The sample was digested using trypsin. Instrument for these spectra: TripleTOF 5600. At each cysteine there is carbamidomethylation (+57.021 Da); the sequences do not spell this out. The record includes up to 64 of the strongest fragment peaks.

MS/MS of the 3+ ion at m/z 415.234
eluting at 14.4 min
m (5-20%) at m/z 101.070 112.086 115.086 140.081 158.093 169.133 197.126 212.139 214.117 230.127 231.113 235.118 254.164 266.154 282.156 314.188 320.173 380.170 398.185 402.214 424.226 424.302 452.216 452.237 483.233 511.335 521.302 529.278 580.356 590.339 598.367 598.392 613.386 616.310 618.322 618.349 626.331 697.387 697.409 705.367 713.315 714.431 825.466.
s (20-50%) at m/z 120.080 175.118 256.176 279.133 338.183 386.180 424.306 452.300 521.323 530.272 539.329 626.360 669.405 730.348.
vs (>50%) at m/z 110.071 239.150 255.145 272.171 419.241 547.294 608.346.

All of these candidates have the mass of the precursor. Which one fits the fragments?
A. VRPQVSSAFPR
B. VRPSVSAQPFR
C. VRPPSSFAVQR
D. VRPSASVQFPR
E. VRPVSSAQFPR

The peptide is VRPVSSAQFPR (E).

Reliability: 0.99
Identified fragments: Imm-Q (101.07), Imm-R-NH3 (112.09), b2-NH3^2 (120.08), y1-NH3 (158.09), int. PV-CO (169.13), y1 (175.12), int. PV (197.13), b2-NH3 (239.15), y2-H2O (254.16), y2-NH3 (255.15), b2 (256.18), y2 (272.17), y3-NH3 (402.21), y3 (419.24), a4 (424.30), b4 (452.30), a5 (511.34), b5-H2O (521.32), y4-NH3 (530.27), b5 (539.33), y4 (547.29), a6 (598.37), b6-H2O (608.35), y5 (618.35), b6 (626.36), a7 (669.41), b7 (697.41), y6 (705.37), b8 (825.47)